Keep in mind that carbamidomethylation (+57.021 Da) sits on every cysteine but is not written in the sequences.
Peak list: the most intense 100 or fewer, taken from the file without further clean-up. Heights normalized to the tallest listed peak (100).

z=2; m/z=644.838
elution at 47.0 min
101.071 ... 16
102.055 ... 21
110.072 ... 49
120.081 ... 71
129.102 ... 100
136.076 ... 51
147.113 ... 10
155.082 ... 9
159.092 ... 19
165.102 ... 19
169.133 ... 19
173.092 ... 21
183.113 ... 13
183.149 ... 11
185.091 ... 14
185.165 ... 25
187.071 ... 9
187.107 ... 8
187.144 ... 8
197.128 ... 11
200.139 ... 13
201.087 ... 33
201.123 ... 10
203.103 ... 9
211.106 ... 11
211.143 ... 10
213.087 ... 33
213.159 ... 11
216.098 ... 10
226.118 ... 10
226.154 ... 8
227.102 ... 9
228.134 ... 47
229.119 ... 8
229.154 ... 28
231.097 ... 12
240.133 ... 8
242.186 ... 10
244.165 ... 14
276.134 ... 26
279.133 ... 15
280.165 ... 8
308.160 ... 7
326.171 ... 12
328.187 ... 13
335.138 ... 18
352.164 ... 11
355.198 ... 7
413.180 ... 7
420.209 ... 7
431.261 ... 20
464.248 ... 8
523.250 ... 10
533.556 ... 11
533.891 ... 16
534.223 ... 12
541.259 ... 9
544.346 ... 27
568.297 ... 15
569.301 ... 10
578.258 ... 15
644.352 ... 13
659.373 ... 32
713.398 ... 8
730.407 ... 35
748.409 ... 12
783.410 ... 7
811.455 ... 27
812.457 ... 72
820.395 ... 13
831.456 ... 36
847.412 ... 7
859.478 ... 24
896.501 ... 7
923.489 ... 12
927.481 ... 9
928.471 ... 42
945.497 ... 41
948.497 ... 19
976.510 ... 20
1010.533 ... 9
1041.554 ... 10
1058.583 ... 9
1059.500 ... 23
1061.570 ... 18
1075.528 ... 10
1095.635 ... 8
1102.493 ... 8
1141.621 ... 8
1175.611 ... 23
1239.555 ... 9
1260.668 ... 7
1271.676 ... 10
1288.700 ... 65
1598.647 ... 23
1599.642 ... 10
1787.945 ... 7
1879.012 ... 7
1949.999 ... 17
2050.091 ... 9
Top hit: ETLNTADLGNLK
Assignment confidence: 99%
PTMs: none | Monoisotopic mass: 1287.6670 Da | Bonds covered: 8 of 11 | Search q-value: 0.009 | Species: Mus musculus | Observed mass: 1287.661 Da | Order taken from the database: E1-T2, G9-L11
Peak annotations: y1-H2O at 129.10; y9-NH3 at 928.47; y9 at 945.50; y8 at 831.46; y7 at 730.41; b2-H2O at 213.09; y6 at 659.37; y5 at 544.35; a1 at 102.06; y4 at 431.26; b2 at 231.10; b3-H2O at 326.17; y1 at 147.11; y10-NH3 at 1041.55; y2-H2O at 242.19; y10 at 1058.58; b5-H2O at 541.26; y9-H2O at 927.48; a2 at 203.10; y9-H2O++ at 464.25; y11-H2O at 1141.62

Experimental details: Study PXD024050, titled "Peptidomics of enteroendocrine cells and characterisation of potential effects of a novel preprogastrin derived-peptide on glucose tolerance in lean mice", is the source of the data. The sample derives from Mus musculus. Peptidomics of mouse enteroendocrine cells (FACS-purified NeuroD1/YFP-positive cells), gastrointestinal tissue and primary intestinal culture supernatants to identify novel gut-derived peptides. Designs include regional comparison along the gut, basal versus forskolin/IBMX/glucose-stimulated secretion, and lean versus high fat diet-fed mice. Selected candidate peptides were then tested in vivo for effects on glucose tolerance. Prep note: protease digestion skipped. Mass spectrometer: Q Exactive.